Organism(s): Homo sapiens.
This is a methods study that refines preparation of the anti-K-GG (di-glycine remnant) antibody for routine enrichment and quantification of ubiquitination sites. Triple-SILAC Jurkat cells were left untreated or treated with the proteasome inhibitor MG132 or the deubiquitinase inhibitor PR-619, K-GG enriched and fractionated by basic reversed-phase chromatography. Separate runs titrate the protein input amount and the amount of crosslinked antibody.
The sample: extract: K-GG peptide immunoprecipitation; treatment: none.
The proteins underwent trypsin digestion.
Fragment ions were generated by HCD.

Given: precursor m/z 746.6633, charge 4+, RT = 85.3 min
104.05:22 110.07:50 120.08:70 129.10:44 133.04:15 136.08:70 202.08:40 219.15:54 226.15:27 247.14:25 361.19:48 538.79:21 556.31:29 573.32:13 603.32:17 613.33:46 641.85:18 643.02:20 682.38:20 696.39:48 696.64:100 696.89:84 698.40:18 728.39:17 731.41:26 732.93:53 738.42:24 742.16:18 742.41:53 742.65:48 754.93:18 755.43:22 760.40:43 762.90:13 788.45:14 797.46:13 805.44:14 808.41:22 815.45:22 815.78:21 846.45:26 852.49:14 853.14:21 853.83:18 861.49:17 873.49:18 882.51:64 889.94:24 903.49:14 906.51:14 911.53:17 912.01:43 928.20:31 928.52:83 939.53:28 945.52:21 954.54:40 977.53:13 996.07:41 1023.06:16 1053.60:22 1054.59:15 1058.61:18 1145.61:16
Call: SNPKIWNVHSVLNVLHSLVDKSNINR
Confidence: 0.99
Modifications: none | Calculated mass: 2982.6152 Da | Error: +3.0 ppm | Explained intensity: 46% | Protein's organism: Homo sapiens | Neutral mass: 2982.624 Da | Residues whose order the peaks leave open: S1-N2, P3-K4, W6-V8, S10-V11, L12-V14, S22-R26
Ion assignments:
104.05 22 unassigned
110.07 50 immonium H
120.08 70 unassigned
129.10 44 unassigned
133.04 15 unassigned
136.08 70 unassigned
202.08 40 b2
219.15 54 unassigned
226.15 27 unassigned
247.14 25 unassigned
361.19 48 unassigned
538.79 21 b9²⁺
556.31 29 unassigned
573.32 13 y10²⁺
603.32 17 y5
613.33 46 unassigned
641.85 18 y11²⁺
643.02 20 unassigned
682.38 20 y18³⁺
696.39 48 y24⁴⁺
696.64 100 y24⁴⁺ iso1
696.89 84 y24⁴⁺ iso2
698.40 18 y12²⁺
728.39 17 unassigned
731.41 26 y6
732.93 53 unassigned
738.42 24 unassigned
742.16 18 precursor-H2O⁴⁺
742.41 53 precursor-NH3⁴⁺
742.65 48 precursor-NH3⁴⁺ iso1
754.93 18 unassigned
755.43 22 unassigned
760.40 43 unassigned
762.90 13 unassigned
788.45 14 unassigned
797.46 13 unassigned
805.44 14 unassigned
808.41 22 unassigned
815.45 22 y21³⁺
815.78 21 unassigned
846.45 26 y7
852.49 14 y15-H2O²⁺
853.14 21 y22³⁺
853.83 18 unassigned
861.49 17 y15²⁺
873.49 18 unassigned
882.51 64 unassigned
889.94 24 unassigned
903.49 14 unassigned
906.51 14 unassigned
911.53 17 unassigned
912.01 43 unassigned
928.20 31 y24³⁺
928.52 83 y24³⁺ iso1
939.53 28 unassigned
945.52 21 y8
954.54 40 y17²⁺
977.53 13 unassigned
996.07 41 unassigned
1023.06 16 y18²⁺
1053.60 22 unassigned
1054.59 15 unassigned
1058.61 18 y9
1145.61 16 y10